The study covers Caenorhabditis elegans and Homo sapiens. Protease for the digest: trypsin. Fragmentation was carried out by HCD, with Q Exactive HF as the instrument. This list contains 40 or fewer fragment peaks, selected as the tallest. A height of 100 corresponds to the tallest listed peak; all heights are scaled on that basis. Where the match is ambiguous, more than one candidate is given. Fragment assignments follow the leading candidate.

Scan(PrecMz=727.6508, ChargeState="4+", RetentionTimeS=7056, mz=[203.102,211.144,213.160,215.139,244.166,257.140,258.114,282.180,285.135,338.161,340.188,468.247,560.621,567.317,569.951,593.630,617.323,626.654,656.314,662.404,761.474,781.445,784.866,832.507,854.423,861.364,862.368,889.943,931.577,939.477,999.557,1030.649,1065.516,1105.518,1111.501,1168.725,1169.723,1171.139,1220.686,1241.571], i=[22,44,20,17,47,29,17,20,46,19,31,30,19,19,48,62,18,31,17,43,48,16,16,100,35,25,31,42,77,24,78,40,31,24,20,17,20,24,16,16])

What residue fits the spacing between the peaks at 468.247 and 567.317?
The residue mass of valine (V) is 99.068, which matches the gap of 99.070.

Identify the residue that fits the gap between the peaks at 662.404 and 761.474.
Here the gap is 99.070, a match for valine (V) with its residue mass of 99.068.

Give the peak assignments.
- 662.404: y5
- 761.474: y6
- 832.507: y7
- 931.577: y8
- 1030.649: y9
- 999.557: y17(2+)
- 1171.139: y20(2+)
- 1220.686: y21(2+)
- 211.144: b2
- 340.188: b3
- 468.247: b4
- 567.317: b5
- 781.445: b7
- 854.423: b14(2+)
- 569.951: b14(3+)
- 889.943: b15(2+)
- 593.630: b15(3+)
- 939.477: b16(2+)
- 626.654: b16(3+)
- 215.139: TL internal

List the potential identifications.
1. PLEQVTLEPYERDHAVVVAVYRPVK: very high

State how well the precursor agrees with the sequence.
The theoretical m/z is 727.6486, which gives an error of +3.0 ppm.

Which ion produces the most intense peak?
At m/z 832.507: y7, corresponding to the last 7 residues (AVYRPVK), charge 1+.